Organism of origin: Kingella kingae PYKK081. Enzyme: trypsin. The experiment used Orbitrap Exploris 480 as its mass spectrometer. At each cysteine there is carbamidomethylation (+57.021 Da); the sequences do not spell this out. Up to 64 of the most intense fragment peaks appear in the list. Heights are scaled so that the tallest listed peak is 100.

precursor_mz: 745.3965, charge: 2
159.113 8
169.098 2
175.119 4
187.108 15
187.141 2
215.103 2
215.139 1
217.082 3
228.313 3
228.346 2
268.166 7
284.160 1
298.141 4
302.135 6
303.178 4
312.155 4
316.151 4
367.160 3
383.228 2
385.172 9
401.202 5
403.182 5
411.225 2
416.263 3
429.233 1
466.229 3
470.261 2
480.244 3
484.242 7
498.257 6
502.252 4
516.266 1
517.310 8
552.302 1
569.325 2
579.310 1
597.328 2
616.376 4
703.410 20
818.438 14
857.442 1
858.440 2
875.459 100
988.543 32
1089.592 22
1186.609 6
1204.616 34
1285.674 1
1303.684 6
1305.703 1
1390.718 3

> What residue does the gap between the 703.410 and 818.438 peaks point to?
Delta = 115.028; match: aspartate (D) (residue mass 115.027).

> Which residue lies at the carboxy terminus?
R, arginine.

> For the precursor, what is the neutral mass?
Computed: 1488.778 Da. Method: (m/z − 1.00728) × 2.

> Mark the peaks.
159.113 is a2, 169.098 is b2-H2O, 175.119 is y1, 187.108 is b2, 215.103 is int. VD, 215.139 is int. TI, 217.082 is int. DT, 268.166 is b3-H2O, 298.141 is int. VDT-H2O, 302.135 is int. SVD, 303.178 is y2, 316.151 is int. VDT, 401.202 is b4, 403.182 is int. SVDT, 416.263 is y3, 429.233 is int. VDTI, 484.242 is b5-H2O, 502.252 is b5, 517.310 is y4, 597.328 is b6-H2O, 616.376 is y5, 703.410 is y6, 818.438 is y7, 857.442 is y8-H2O, 858.440 is y8-NH3, 875.459 is y8, 988.543 is y9, 1089.592 is y10, 1186.609 is y11-H2O, 1204.616 is y11, 1285.674 is y12-H2O, 1303.684 is y12, 1390.718 is y13

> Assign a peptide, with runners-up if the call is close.
VSVDTIGDSVTLQR [near certain, 99%]

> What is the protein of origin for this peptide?
Membrane-bound lysozyme-inhibitor of c-type lysozyme (NCTC10529_00457, A0AAX2J3X1), residues 74 to 87.

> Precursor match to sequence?
Theoretical m/z 745.3965; mass error 0.0 ppm.

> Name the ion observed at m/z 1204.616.
The peak at m/z 1204.616 is the ion y11, which here means the last 11 residues (DTIGDSVTLQR), charge 1+.